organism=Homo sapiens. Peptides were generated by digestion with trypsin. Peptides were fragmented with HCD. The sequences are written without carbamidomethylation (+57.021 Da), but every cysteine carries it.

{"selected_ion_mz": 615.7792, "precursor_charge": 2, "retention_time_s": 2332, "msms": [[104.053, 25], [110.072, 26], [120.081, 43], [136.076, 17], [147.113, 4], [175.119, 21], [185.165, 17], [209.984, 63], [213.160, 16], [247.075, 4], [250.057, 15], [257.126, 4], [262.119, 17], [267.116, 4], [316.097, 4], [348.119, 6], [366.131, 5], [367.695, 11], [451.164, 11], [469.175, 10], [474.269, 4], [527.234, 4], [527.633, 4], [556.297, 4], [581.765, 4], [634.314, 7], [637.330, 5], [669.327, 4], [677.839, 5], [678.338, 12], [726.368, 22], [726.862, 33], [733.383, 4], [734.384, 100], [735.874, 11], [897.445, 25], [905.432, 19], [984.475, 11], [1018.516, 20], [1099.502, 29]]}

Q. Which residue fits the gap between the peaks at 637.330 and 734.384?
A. A residue mass of 97.053, that of proline (P), matches the observed gap of 97.054.

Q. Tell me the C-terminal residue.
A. It is arginine (R).

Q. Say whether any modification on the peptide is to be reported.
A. Yes. The peptide carries the following: deamidation on N2.

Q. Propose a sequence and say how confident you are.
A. MN[Deamidated]SYPYLADR (99%)

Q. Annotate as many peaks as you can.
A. 175.119 y_1 | 474.269 y_4 | 637.330 y_5 | 734.384 y_6 | 367.695 y_6(2+) | 897.445 y_7 | 984.475 y_8 | 1099.502 y_9 | 247.075 b_2 | 316.097 b_3-H2O | 348.119 int N[Deamidated]SY-H2O | 366.131 int N[Deamidated]SY | 104.053 immonium M | 136.076 immonium Y